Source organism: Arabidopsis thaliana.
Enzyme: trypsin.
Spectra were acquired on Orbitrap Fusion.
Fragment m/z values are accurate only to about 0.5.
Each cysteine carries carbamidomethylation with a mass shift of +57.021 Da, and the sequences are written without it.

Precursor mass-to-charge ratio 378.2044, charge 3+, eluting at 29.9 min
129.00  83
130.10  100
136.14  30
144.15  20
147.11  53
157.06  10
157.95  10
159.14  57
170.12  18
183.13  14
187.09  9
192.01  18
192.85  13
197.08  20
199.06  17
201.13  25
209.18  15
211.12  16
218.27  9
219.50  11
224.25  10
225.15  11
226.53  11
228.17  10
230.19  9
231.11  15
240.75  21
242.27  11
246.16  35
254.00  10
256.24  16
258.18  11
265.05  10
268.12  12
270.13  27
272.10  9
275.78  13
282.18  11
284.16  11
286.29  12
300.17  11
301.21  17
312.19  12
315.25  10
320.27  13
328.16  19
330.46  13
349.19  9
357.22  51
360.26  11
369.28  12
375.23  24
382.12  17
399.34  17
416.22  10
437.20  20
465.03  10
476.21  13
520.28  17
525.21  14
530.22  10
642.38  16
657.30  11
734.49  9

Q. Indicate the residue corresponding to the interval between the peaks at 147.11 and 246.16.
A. Gap of 99.05 observed, consistent with residue mass 99.07 for valine (V).

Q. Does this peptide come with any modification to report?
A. No, none.

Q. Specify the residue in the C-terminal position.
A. Lysine, K.

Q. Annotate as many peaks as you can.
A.
y1 +K 147.11
y2 +V 246.16
y3 +E 375.23
y4 +T 476.21
b2 +KI 242.27
b5 +WND 657.30
y1-H2O 129.00
y1-NH3 130.10
y3-H2O 357.22
W immonium 159.14

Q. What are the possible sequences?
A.
1. KIWNDTEVK (confidence 0.99)

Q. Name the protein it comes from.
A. aspartate-semialdehyde dehydrogenase (AT9943_LOCUS1275, A0A7G2DQT5), residues 525 to 533; it is shared, with other genes numbering 2.

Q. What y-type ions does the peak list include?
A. y1, y2, y3 and y4.